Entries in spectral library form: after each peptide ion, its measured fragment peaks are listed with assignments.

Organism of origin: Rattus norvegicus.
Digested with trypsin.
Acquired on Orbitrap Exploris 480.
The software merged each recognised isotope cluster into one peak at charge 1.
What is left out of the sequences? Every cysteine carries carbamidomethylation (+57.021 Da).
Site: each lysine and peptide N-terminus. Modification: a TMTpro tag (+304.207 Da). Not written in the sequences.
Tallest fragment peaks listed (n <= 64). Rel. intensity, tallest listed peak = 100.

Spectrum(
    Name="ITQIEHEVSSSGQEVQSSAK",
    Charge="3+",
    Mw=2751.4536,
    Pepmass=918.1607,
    MZ=[2713.902, 2270.385, 2111.952, 1960.953, 1811.904, 1255.693, 1205.142, 1155.630, 1127.635, 1026.587, 944.026, 933.468, 915.462, 889.528, 851.438, 824.478, 807.454, 777.903, 760.487, 744.439, 696.419, 662.365, 647.404, 627.852, 609.386, 522.769, 522.356, 499.800, 481.500, 451.319, 349.725, 305.214, 242.864, 230.590, 227.085, 227.075, 178.516, 151.752, 110.071],
    abundance=[6, 5, 6, 6, 14, 6, 6, 100, 12, 27, 5, 5, 14, 51, 6, 27, 6, 5, 23, 5, 36, 11, 15, 15, 16, 5, 11, 5, 5, 23, 5, 8, 5, 5, 8, 13, 5, 5, 32],
    ann=["", "", "", "", "b(14)-H2O", "", "", "b(7)", "a(7)", "b(6)", "", "", "b(14) 2+", "b(5)", "", "y(5)", "y(5)-NH3", "b(12)-H2O 2+", "b(4)", "", "y(4)", "b(9)-H2O 2+", "b(3)", "b(8) 2+", "y(3)", "", "y(2)", "", "", "y(1)", "", "tag ion", "", "", "", "", "", "", "imm(H)"]
)
Estimated probability: 0.99